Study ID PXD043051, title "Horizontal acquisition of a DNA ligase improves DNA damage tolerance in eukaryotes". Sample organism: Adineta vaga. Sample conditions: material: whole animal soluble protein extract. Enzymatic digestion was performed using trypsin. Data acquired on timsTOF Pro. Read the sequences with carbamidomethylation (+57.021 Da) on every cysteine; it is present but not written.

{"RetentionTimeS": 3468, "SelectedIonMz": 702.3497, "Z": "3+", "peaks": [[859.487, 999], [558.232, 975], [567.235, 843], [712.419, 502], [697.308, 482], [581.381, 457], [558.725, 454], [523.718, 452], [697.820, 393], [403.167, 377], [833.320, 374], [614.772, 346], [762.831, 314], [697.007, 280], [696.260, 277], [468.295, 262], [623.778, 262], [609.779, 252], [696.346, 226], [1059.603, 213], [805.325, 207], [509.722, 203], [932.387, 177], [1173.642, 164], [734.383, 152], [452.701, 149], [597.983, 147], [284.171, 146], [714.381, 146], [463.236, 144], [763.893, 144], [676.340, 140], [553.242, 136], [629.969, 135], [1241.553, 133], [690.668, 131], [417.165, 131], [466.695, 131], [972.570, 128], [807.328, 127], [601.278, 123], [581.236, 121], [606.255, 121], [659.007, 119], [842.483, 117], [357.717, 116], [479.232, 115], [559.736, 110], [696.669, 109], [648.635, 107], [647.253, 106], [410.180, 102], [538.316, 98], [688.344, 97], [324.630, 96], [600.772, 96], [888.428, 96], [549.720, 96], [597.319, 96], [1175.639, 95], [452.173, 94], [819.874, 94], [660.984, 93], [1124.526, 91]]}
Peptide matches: {"ADEHQDHVNSIFMLLAHK": "50%", "ADEHQDHVNSIFMLIAHK": "50%"}
Leucine and isoleucine cannot be told apart here.
Marked peaks under the best match: 284.171: y2; 417.165: b7²⁺; 466.695: b8²⁺; 468.295: y4; 479.232: SIFM internal; 523.718: b9²⁺; 558.232: b10-H2O²⁺; 558.725: b10-NH3²⁺; 567.235: b10²⁺; 581.236: b5; 581.381: y5; 614.772: b11-H2O²⁺; 623.778: b11²⁺; 696.260: b6; 696.346: parent-H2O³⁺; 696.669: parent-NH3³⁺; 697.308: b12²⁺; 712.419: y6; 762.831: b13²⁺; 805.325: a7; 833.320: b7; 859.487: y7; 932.387: b8; 972.570: y8; 1059.603: y9; 1173.642: y10